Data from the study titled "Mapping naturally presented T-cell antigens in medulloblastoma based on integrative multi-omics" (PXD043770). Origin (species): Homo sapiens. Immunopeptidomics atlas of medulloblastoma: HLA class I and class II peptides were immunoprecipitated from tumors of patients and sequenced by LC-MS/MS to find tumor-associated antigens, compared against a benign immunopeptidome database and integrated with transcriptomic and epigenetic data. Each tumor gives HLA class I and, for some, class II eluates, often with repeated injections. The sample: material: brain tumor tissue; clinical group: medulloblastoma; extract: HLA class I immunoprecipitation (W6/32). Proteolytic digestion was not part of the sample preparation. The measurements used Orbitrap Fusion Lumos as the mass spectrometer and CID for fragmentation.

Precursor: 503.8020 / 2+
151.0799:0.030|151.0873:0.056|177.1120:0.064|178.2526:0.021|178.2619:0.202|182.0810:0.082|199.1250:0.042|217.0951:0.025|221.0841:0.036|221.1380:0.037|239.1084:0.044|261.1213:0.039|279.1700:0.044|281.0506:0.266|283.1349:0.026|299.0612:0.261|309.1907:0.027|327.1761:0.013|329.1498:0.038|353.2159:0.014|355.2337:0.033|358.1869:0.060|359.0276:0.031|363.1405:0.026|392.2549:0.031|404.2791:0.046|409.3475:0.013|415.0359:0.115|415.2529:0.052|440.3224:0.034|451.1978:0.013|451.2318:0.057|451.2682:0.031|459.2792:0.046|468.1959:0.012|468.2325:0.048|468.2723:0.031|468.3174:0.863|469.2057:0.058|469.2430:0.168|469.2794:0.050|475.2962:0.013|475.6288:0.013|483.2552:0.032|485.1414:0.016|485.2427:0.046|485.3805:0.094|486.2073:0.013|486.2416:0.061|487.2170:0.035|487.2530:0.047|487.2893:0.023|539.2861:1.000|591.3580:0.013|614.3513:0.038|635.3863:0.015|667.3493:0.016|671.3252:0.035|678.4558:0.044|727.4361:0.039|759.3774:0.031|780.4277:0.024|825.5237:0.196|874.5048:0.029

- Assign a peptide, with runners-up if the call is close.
  LLIGAPLFY (99%)

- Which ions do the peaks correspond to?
  y1 182.0810
y2 329.1498
int LIGA 355.2337
a5 440.3224
b5 468.3174
y4 539.2861
y6 667.3493
b7 678.4558
y7 780.4277
b8 825.5237